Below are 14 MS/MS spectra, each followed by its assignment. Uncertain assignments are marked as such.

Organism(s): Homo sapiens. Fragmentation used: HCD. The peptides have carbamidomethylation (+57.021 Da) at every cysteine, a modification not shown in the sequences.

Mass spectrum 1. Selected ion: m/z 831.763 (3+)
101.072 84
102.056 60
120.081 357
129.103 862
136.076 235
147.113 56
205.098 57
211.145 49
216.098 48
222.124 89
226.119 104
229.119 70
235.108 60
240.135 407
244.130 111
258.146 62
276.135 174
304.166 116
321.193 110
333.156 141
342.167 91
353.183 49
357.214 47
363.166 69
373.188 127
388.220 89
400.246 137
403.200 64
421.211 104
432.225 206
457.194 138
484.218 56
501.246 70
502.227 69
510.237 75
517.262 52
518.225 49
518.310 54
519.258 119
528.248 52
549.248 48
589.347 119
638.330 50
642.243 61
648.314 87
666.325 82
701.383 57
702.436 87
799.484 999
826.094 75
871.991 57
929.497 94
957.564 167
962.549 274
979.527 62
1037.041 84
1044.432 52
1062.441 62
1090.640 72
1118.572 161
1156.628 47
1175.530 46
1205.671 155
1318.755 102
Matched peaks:
mz,ion
102.056,a1
120.081,imm F
136.076,imm Y
211.145,int PL
229.119,int LD
240.135,b2-H2O
244.130,int DK
258.146,b2
357.214,int LDK
400.246,y7^2
403.200,b3-H2O
421.211,b3
518.225,b4-H2O
518.310,y4
589.347,y5
702.436,y6
799.484,y7
826.094,parent-NH3^3
962.549,y8
979.527,y16^2
1037.041,y17^2
1044.432,b8-H2O
1062.441,b8
1090.640,y9
1118.572,y18^2
1175.530,b9
1205.671,y10
1318.755,y11
Shortlist:
1. EKYDTDFYILDKYPLAVRPF (firm)

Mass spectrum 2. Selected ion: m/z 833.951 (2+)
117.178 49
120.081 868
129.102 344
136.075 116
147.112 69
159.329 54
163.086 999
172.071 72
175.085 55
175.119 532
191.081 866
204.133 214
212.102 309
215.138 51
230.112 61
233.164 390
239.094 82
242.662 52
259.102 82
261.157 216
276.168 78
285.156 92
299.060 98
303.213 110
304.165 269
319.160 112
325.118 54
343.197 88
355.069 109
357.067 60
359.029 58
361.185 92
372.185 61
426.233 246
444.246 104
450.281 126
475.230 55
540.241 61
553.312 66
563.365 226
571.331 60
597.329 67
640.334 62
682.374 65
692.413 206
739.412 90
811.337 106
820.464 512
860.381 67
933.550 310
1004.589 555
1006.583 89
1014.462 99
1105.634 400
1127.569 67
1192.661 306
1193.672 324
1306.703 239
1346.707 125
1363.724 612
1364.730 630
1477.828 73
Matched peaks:
mz,ion
120.081,imm F
163.086,a1
172.071,int GN
175.119,y1
191.081,b1
233.164,int LF-CO
259.102,int GNS
261.157,int LF
276.168,a2
285.156,int IGN
303.213,y2
304.165,b2
361.185,b3
372.185,int IGNS
450.281,y3
475.230,b4
553.312,y9^2
563.365,y4
682.374,y12^2
692.413,y5
820.464,y6
933.550,y7
1004.589,y8
1105.634,y9
1192.661,y10
1193.672,y10 isotope
1306.703,y11
1346.707,y12-NH3
1363.724,y12
1364.730,y12 isotope
Shortlist:
1. (carb)-FIGNSTAIQELFKR (firm)

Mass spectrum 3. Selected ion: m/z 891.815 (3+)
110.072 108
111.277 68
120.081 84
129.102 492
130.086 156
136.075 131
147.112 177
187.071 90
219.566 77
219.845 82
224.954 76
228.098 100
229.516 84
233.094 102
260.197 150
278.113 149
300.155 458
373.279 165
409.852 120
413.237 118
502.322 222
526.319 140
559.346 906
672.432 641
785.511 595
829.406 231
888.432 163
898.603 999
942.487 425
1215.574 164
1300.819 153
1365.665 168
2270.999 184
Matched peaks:
mz,ion
129.102,y1-H2O
130.086,y1-NH3
147.112,y1
187.071,int GE
260.197,y2
300.155,int IGE
373.279,y3
413.237,int IIGE
502.322,y4
559.346,y5
672.432,y6
785.511,y7
829.406,b8
898.603,y8
942.487,b9
1215.574,b12
Shortlist:
1. KVATAQDDITGDGTTSNVLIIGELLK via the M+1 peak (fair)
2. KVATAQDDITGDGTTSN(deam)VLIIGELLK (speculative)

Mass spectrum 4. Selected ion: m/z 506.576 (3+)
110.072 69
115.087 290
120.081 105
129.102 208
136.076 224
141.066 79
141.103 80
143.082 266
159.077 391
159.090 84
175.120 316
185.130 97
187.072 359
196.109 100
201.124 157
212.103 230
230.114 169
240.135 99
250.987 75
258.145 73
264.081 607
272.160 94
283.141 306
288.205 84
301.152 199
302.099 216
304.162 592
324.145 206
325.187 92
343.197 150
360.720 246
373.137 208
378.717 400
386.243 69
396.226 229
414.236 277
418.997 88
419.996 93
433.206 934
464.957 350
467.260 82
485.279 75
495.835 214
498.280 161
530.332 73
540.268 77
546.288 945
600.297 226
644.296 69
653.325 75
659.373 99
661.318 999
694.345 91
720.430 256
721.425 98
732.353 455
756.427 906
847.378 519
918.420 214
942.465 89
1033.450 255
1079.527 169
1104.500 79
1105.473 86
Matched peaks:
mz,ion
115.087,a2
141.066,int AS-H2O
143.082,b2
159.077,int AS
175.120,y1
185.130,int AL
187.072,int AD
212.103,b3-H2O
230.114,b3
272.160,int SAL
283.141,b4-H2O
301.152,b4
302.099,int DAD
304.162,y2
343.197,int ASAL
373.137,int ADAD
386.243,a5
396.226,b5-H2O
414.236,b5
433.206,y3
467.260,b6-H2O
485.279,b6
546.288,y4
600.297,b7
644.296,y5-NH3
653.325,b8-H2O
661.318,y5
732.353,y6
847.378,y7
918.420,y8
1033.450,y9
Shortlist:
1. AASALADADADLEER (firm)

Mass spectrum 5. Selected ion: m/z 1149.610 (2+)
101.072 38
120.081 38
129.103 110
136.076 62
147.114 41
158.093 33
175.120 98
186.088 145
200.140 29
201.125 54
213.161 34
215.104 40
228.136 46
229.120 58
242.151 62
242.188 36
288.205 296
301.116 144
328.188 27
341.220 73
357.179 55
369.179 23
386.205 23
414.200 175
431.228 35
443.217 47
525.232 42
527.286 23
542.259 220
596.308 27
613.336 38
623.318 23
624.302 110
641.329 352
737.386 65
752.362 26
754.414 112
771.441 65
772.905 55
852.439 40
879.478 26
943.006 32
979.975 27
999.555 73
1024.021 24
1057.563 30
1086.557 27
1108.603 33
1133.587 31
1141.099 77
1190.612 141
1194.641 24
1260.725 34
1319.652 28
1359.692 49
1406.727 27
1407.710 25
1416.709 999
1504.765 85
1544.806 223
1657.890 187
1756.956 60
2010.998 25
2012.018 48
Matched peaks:
mz,ion
101.072,imm Q
136.076,imm Y
158.093,a2
186.088,b2
200.140,int QV-CO
201.125,int DL-CO
213.161,int VL
228.136,int QV
229.120,int DL
242.151,int LQ
242.188,int LK
301.116,b3
341.220,int LQV
357.179,int DLQ
386.205,a4
414.200,b4
525.232,b5-NH3
542.259,b5
613.336,a6
623.318,b6-H2O
624.302,b6-NH3
641.329,b6
737.386,b7-NH3
752.362,y6
754.414,b7
772.905,y13^2
943.006,y16^2
999.555,y17^2
1108.603,b10
1141.099,parent-NH3^2
1190.612,y10
1319.652,y11
1416.709,y12
1544.806,y13
1657.890,y14
1756.956,y15
Shortlist:
1. NADLQVLKPEPELVYEDLRG (firm)

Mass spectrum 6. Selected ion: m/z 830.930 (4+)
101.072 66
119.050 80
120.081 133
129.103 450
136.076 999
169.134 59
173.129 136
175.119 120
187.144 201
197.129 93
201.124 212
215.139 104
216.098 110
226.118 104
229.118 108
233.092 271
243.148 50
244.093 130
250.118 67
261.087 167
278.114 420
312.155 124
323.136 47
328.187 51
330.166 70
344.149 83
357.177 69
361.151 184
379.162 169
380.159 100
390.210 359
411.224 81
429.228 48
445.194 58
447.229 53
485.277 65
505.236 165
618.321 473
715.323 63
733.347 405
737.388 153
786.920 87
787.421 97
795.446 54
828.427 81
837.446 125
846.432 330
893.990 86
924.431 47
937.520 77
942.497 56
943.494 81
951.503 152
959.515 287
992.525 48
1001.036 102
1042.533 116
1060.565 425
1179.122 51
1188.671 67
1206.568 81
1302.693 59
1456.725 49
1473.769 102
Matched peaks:
mz,ion
101.072,imm Q
136.076,imm Y
173.129,int TV-CO
175.119,y1
187.144,int TI-CO
197.129,int TI-H2O
201.124,int TV
215.139,int TI
216.098,int NT
229.118,int ID
244.093,int DQ
250.118,a2
261.087,b2-NH3
278.114,b2
312.155,int TID-H2O
328.187,int IVD
330.166,int TID
344.149,int IDD
357.177,int DQI
361.151,b3-H2O
379.162,b3
390.210,y3
445.194,int TIDD
505.236,y4
618.321,y5
733.347,y6
737.388,y13^2
786.920,y14^2
787.421,y14^2 isotope
828.427,y7-H2O
837.446,y15^2
846.432,y7
893.990,y16^2
942.497,y8-NH3
943.494,y25^3
951.503,y17^2
959.515,y8
992.525,y18-NH3^2
1001.036,y18^2
1060.565,y9
1179.122,y21^2
1206.568,b10
1302.693,y11
1473.769,y13
Shortlist:
1. YNTIDDLKDQIVDLTVGNNKTLLDIDNTR via the M+1 peak (good)

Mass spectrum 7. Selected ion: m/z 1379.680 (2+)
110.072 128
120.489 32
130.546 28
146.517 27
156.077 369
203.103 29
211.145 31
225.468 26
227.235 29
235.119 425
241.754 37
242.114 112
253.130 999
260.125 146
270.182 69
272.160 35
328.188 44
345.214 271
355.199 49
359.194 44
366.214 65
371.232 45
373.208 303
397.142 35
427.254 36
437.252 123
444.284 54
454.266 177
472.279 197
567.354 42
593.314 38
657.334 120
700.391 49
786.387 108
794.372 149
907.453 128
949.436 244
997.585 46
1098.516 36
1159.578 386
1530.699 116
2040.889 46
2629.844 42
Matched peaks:
mz,ion
110.072,imm H
156.077,y1
203.103,b2
211.145,int PI
235.119,y2-H2O
242.114,b3-H2O
253.130,y2
260.125,b3
270.182,int GIV
272.160,int TGI
345.214,a4
355.199,b4-H2O
366.214,y3
371.232,int TGIV
373.208,b4
437.252,y4
444.284,a5
454.266,b5-H2O
472.279,b5
657.334,y6
786.387,y7
949.436,y8
1159.578,y10
Shortlist:
1. TTGIVM(ox)DSGDGVTHIVPIYEGYALPH (good)

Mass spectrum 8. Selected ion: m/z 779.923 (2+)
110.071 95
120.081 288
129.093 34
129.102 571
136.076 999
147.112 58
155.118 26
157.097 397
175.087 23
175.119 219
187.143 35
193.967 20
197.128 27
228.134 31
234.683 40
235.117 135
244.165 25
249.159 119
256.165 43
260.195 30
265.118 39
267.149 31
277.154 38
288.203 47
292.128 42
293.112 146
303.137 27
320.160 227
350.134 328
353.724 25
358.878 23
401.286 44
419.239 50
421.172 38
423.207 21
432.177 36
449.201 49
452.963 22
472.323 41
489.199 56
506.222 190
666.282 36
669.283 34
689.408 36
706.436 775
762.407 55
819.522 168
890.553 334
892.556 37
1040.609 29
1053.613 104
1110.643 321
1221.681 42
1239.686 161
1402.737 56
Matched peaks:
mz,ion
110.071,imm H
129.102,a1
136.076,imm Y
157.097,b1
175.119,y1
235.117,int PH
265.118,int YE-CO
288.203,y2
292.128,int GYA
293.112,int YE
320.160,b2
350.134,int YEG
353.724,y6^2
401.286,y3
419.239,int ALPH
421.172,int EGYA
449.201,b3
472.323,y4
506.222,b4
669.283,b5
689.408,y6-NH3
706.436,y6
819.522,y7
890.553,y8
1053.613,y9
1110.643,y10
1221.681,y11-H2O
1239.686,y11
1402.737,y12
Shortlist:
1. (carb)-IYEGYALPHAILR (firm)

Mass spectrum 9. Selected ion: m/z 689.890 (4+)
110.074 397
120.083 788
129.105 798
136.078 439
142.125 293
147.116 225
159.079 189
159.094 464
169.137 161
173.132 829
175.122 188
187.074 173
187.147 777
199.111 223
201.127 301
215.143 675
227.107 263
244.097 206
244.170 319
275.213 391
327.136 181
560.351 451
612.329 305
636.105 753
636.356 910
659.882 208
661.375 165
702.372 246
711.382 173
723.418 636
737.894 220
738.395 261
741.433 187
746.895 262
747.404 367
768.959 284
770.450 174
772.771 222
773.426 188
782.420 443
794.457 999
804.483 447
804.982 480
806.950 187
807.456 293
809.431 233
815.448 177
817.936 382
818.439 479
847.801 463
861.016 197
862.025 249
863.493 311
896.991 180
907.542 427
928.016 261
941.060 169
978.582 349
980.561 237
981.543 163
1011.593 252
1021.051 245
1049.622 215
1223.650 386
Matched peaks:
mz,ion
129.105,y1-H2O
136.078,imm Y
147.116,y1
187.147,a2
215.143,b2
275.213,y2
560.351,y5
659.882,y13^2
723.418,y6
794.457,y7
907.542,y8
978.582,y9
1049.622,y10
Shortlist:
1. TITGLNVLRIIN(deam)EPTAAAIAYGLDKK (speculative)
2. TITGLNVLRIINEPTAAAIAYGLDKK via the M+1 peak (speculative)
3. TITGLN(deam)VLRIINEPTAAAIAYGLDKK (speculative)

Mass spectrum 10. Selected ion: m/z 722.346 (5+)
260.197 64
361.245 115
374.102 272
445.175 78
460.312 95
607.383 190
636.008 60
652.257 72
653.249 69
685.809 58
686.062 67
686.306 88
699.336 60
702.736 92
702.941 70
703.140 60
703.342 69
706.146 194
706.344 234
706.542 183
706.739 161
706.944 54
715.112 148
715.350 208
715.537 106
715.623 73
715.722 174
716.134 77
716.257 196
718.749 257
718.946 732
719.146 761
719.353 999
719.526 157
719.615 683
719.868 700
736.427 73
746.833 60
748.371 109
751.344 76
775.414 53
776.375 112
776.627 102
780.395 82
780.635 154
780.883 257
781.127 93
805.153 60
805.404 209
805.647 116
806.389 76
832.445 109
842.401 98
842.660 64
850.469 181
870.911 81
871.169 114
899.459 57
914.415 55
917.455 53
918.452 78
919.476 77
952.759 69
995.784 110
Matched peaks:
mz,ion
260.197,y2
361.245,y3
374.102,b3-NH3
460.312,y4
607.383,y5
636.008,y16^3
716.257,b6-H2O
718.749,parent-H2O^5
718.946,parent-NH3^5
719.146,parent-NH3^5 isotope
736.427,y6
832.445,y14^2
850.469,y7
Shortlist:
1. QDM(ox)VEDYRNKYEDEINKRTNAENEFVTIK (good)

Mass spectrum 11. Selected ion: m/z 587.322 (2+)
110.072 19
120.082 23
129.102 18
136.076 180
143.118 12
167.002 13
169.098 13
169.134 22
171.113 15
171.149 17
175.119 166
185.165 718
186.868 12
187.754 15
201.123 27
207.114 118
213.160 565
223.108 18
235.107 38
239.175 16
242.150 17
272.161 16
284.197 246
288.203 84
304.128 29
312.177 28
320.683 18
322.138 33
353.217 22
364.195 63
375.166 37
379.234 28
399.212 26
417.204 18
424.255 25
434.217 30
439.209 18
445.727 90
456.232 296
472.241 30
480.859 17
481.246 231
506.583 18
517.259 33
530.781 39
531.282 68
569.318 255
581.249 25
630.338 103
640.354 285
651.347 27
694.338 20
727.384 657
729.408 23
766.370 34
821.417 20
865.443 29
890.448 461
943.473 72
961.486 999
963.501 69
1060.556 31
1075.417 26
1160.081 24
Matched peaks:
mz,ion
110.072,imm H
136.076,imm Y
143.118,int VA-CO
171.113,int VA
175.119,y1
185.165,a2
207.114,int AY-CO
213.160,b2
235.107,int AY
242.150,int ALG
272.161,int SAL
284.197,b3
304.128,int AYS-H2O
312.177,y2
320.683,y6^2
322.138,int AYS
364.195,y7^2
399.212,y3
439.209,y4-NH3
445.727,y8^2
456.232,y4
472.241,y9-H2O^2
481.246,y9^2
530.781,y10^2
569.318,y5
640.354,y6
727.384,y7
890.448,y8
943.473,y9-H2O
961.486,y9
1060.556,y10
Shortlist:
1. LVAYSALGSHR (firm)

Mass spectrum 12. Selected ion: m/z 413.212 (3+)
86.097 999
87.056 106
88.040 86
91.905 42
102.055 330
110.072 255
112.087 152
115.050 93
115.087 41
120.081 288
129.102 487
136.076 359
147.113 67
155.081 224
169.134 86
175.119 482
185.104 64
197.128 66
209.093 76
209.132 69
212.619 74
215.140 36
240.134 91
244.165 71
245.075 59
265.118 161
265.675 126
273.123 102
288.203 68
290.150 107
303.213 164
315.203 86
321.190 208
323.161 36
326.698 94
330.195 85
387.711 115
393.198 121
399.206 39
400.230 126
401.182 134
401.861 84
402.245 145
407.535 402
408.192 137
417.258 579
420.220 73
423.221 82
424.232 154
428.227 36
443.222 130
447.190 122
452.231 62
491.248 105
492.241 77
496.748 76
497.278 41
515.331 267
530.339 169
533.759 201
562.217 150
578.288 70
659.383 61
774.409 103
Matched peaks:
mz,ion
86.097,imm L/I
87.056,imm N
88.040,imm D
102.055,imm E
112.087,imm R-NH3
136.076,imm Y
175.119,y1
209.132,y3^2
245.075,int ED
265.675,y4^2
303.213,y2
321.190,y5-H2O^2
330.195,y5^2
387.711,y6^2
400.230,y3-NH3
407.535,parent-NH3^3
417.258,y3
443.222,y7-H2O^2
447.190,b3-NH3
452.231,y7^2
530.339,y4
533.759,y8^2
562.217,b4-NH3
659.383,y5
774.409,y6
Shortlist:
1. (carb)-KYEDEINKR (firm)

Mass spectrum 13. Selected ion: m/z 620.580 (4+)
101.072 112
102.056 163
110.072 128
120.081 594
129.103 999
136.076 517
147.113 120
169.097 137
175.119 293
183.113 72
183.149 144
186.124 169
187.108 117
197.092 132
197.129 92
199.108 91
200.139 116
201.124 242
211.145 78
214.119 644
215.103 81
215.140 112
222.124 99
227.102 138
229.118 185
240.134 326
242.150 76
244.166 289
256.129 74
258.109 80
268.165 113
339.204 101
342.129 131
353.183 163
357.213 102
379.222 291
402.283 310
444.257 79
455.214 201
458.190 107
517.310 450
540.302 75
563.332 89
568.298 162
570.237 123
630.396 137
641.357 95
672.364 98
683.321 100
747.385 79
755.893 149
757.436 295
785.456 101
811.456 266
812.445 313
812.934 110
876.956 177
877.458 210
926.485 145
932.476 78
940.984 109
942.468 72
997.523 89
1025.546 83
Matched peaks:
mz,ion
101.072,imm Q
102.056,a1
120.081,imm F
136.076,imm Y
175.119,y1
240.134,b2-H2O
339.204,b3-H2O
357.213,b3
402.283,y3
517.310,y4
630.396,y5
641.357,y10^2
747.385,y12-NH3^2
755.893,y12^2
876.956,y14^2
877.458,y14^2 isotope
932.476,y15-NH3^2
940.984,y15^2
997.523,y16^2
Shortlist:
1. EKVELQELNDRFANYIDKVR (firm)

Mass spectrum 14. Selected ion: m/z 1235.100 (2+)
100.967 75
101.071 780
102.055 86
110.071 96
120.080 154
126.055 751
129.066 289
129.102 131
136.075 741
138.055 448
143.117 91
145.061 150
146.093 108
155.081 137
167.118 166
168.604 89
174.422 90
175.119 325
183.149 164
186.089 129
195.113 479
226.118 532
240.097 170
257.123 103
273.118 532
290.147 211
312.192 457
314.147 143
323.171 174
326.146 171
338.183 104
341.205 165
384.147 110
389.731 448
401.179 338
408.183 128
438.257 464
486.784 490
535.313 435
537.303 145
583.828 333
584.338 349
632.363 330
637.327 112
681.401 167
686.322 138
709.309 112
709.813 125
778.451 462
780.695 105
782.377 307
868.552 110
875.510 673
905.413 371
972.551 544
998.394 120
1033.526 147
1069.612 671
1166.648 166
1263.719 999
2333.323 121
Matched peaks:
mz,ion
101.071,imm Q
129.102,y1-H2O
136.075,imm Y
583.828,y11^2
632.363,y12^2
681.401,y6
778.451,y7
875.510,y8
972.551,y9
1069.612,y10
1166.648,y11
1263.719,y12
Shortlist:
1. (carb)-GYMGQTAYQYPPPPPPPPPSRK (good)